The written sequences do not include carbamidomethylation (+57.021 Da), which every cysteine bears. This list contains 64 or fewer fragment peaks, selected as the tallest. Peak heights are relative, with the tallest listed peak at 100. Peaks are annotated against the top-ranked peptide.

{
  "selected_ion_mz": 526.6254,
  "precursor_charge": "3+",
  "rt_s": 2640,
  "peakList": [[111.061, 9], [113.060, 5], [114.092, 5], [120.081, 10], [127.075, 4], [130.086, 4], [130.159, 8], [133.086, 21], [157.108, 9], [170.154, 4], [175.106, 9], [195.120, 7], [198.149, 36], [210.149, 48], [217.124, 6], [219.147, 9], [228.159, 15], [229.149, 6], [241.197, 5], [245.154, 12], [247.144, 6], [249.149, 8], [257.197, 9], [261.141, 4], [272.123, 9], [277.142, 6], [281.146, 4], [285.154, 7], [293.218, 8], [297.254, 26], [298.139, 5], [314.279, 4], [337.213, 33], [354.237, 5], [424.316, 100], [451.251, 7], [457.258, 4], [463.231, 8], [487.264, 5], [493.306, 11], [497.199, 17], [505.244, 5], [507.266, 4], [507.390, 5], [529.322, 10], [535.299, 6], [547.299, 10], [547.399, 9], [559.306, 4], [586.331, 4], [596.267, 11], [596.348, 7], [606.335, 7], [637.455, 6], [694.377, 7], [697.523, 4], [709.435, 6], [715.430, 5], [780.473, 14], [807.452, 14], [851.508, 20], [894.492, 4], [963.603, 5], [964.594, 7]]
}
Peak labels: 130.086 = y_1-NH3, 497.199 = b_5-H2O, 596.267 = b_6-H2O, 596.348 = y_5, 709.435 = y_6, 780.473 = y_7, 851.508 = y_8, 964.594 = y_9
Best candidate: QDVGDVLAALNHVVK
Chance of being right: 90%
Formula: C69H116N20O22
Precursor mass error: -1.9 ppm
Explained intensity: 12%
Bonds covered: 5 of 14
Measured neutral mass: 1576.854 Da

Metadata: Sample details: organism: Physcomitrella patens. Protease: trypsin. Mass spectrometer used: Q Exactive.